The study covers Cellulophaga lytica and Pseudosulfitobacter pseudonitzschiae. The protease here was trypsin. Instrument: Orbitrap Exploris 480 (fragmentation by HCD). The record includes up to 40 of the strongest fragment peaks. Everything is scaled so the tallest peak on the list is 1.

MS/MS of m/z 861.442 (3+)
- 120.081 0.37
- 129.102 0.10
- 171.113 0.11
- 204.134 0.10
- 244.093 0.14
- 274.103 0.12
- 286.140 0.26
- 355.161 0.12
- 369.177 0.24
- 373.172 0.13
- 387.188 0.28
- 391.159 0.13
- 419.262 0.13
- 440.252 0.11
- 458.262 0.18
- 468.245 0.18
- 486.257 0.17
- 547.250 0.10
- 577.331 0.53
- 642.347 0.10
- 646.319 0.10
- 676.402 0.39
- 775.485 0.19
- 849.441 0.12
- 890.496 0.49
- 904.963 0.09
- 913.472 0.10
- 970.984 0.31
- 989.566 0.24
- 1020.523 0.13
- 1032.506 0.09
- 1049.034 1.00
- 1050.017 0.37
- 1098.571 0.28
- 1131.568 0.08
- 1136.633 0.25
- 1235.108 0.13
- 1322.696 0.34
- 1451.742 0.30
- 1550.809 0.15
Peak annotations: 120.08 is F immonium, 129.10 is y1-H2O+, 171.11 is b2+, 204.13 is y2+, 244.09 is int DQ, 274.10 is int GDT, 286.14 is b3+, 369.18 is b4-H2O+, 373.17 is int GDTV, 387.19 is b4+, 391.16 is int DQF, 419.26 is y4+, 458.26 is a5+, 468.25 is b5-H2O+, 486.26 is b5+, 577.33 is y6+, 642.35 is b7+, 676.40 is y7+, 849.44 is y16++, 890.50 is y9+, 904.96 is y17-NH3++, 913.47 is y17++, 970.98 is y18++, 989.57 is y10+, 1020.52 is y19++, 1032.51 is b10+, 1049.03 is y20++, 1098.57 is y21++, 1131.57 is b11+, 1136.63 is y11+, 1235.11 is y24++, 1322.70 is y13+, 1451.74 is y14+, 1550.81 is y15+
Assignment: LGDTVGVDQFVEGEFVDVVGTSKGK
Posterior probability: 0.99
Mods: none; Calculated mass: 2581.2912 Da; Bonds covered: 19 of 24; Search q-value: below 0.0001; Source protein: Large ribosomal subunit protein uL3 (rplC, F0REZ2); Residues: 91-115; Organism: Cellulophaga lytica